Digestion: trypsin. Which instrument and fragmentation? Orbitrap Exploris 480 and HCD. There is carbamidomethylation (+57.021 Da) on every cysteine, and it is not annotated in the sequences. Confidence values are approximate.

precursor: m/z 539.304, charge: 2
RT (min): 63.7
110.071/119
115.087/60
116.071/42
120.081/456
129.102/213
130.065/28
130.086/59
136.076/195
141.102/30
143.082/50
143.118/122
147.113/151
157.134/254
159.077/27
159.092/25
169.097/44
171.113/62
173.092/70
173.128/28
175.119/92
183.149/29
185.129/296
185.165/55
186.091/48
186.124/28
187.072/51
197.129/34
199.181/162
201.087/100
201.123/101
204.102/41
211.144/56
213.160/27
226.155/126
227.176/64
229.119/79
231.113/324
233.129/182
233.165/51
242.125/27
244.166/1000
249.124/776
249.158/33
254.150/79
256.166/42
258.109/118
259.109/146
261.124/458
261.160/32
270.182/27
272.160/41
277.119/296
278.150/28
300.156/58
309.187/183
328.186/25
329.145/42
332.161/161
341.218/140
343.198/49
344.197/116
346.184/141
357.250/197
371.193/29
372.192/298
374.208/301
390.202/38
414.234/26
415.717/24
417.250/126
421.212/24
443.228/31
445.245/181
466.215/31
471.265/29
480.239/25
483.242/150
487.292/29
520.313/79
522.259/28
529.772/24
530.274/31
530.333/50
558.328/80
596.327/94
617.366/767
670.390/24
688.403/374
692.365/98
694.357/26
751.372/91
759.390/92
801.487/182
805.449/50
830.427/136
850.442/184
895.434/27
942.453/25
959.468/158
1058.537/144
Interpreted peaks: 147.113: y1 +K | 244.166: y2 +P | 357.250: y3 +L | 520.313: y4 +Y | 617.366: y5 +P | 309.187: y5^2+ | 688.403: y6 +A | 801.487: y7 +L | 277.119: b2 +EF | 390.202: b3 +L | 129.102: y1-18 | 130.086: y1-17 | 226.155: y2-18 | 259.109: b2-18 | 372.192: b3-18 | 443.228: b4-18 | 249.124: a2 | 141.102: int. AP-28 | 157.134: int. LA-28 | 169.097: int. AP | 183.149: int. LP-28 | 185.129: int. LA | 211.144: int. LP | 233.129: int. PY-28 | 233.165: int. FL-28 | 261.124: int. PY | 261.160: int. FL | 332.161: int. APY | 374.208: int. PYL | 445.245: int. LAPY | 120.081: imm. F | 136.076: imm. Y
Candidate: EFLAPYLPK - 99%
Chemical formula: C54H80N10O13; Matched intensity: 62%; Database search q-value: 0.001; Stretches of unproven order: E1-F2